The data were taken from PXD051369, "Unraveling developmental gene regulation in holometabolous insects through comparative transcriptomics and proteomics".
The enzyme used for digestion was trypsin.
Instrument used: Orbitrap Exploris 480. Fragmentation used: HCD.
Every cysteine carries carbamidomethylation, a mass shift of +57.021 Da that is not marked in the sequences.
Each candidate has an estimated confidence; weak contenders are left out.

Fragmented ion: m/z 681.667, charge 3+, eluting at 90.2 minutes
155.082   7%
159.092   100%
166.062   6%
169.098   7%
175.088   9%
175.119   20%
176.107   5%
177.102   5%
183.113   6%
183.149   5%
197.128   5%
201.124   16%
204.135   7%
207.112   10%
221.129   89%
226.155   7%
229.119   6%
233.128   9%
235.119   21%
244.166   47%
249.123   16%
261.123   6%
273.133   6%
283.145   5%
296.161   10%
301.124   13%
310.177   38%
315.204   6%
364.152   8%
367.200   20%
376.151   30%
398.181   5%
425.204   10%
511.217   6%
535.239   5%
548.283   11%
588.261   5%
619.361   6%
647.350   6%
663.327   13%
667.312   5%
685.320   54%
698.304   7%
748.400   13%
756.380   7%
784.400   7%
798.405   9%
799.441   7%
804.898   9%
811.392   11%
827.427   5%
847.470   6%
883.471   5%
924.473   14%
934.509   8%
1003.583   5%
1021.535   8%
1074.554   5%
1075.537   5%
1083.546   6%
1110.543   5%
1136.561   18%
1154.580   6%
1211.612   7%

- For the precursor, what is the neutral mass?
  From (m/z − 1.00728) × 3 we get 2041.979 Da.

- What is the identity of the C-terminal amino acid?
  Lysine [K].

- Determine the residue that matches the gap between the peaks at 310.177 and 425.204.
  The observed gap, 115.027, agrees with the residue mass of aspartate (D), 115.027.

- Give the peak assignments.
  y2	310.177
y3	425.204
y5	685.320
y6	798.405
y8	1074.554
y9	1211.612
y12(2+)	804.898
b2	249.123
y5-H2O	667.312
a2	221.129
internal PY-CO	233.128
internal PH	235.119
internal PY	261.123
internal PYD	376.151
internal PHY	398.181
internal PHYH	535.239
internal PHYHY	698.304
internal PHYHYL	811.392
Imm-W	159.092

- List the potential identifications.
  #1 TFWPHYHYLIPYDYK (99%)